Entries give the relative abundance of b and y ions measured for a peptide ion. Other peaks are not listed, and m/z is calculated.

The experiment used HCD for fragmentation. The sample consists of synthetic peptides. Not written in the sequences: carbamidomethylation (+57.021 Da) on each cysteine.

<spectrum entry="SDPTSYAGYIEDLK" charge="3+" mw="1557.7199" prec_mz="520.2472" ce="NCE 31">
<mzs>147.113 203.066 252.637 260.197 300.119 309.179 375.224 390.711 504.266 617.350 651.262 678.838 722.299 779.321 837.435 908.472 942.384 1071.536 1158.568 1259.615</mzs>
<intensities>100.0 50.8 0.7 56.8 7.7 8.6 28.0 18.5 70.8 93.8 21.4 16.2 8.1 14.1 52.6 12.4 0.9 1.8 11.1 6.2</intensities>
<ann>"y1" "b2" "y4^2" "y2" "b3" "y5^2" "y3" "y6^2" "y4" "y5" "b6" "y12^2" "b7" "b8" "y7" "y8" "b9" "y9" "y10" "y11"</ann>
</spectrum>

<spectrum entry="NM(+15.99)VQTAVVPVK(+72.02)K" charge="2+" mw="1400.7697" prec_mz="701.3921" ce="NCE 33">
<mzs>147.113 262.086 347.229 361.154 371.247 489.213 543.350 642.419 741.487 812.524 913.572 1041.630 1140.699</mzs>
<intensities>16.2 43.2 18.3 10.8 100.0 4.6 57.0 12.2 4.5 7.7 8.0 6.7 8.3</intensities>
<ann>"y1" "b2" "y2" "b3" "y6^2" "b4" "y4" "y5" "y6" "y7" "y8" "y9" "y10"</ann>
</spectrum>

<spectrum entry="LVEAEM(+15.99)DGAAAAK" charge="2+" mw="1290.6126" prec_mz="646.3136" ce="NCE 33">
<mzs>147.113 213.160 218.150 289.187 342.202 360.224 488.283 603.310 750.345 879.388 950.425 1079.467 1145.514</mzs>
<intensities>100.0 24.2 18.4 7.7 10.4 9.0 15.8 15.5 7.2 9.5 15.3 27.2 12.9</intensities>
<ann>"y1" "b2" "y2" "y3" "b3" "y4" "y6" "y7" "y8" "y9" "y10" "y11" "b12"</ann>
</spectrum>

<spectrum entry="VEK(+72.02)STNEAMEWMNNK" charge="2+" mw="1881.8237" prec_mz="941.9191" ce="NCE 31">
<mzs>147.113 229.118 261.156 375.199 429.234 466.222 506.239 516.266 531.742 596.264 617.314 684.290 689.303 692.318 727.806 731.357 754.823 821.361 827.864 860.400 892.385 931.437 952.402 1023.439 1062.477 1152.481 1266.524 1367.572 1377.599 1454.604 1508.640 1654.720</mzs>
<intensities>12.7 37.5 35.8 73.9 100.0 1.2 87.7 13.5 0.6 6.3 1.2 0.7 1.0 80.6 1.8 3.8 0.5 46.0 5.7 10.2 1.2 3.0 39.7 43.2 2.0 23.5 23.1 25.4 0.8 36.4 0.6 4.7</intensities>
<ann>"y1" "b2" "y2" "y3" "b3" "b8^2" "y4" "b4" "b9^2" "b10^2" "b5" "y11^2" "b11^2" "y5" "y12^2" "b6" "b12^2" "y6" "y13^2" "b7" "y14^2" "b8" "y7" "y8" "b9" "y9" "y10" "y11" "b11" "y12" "b12" "y13"</ann>
</spectrum>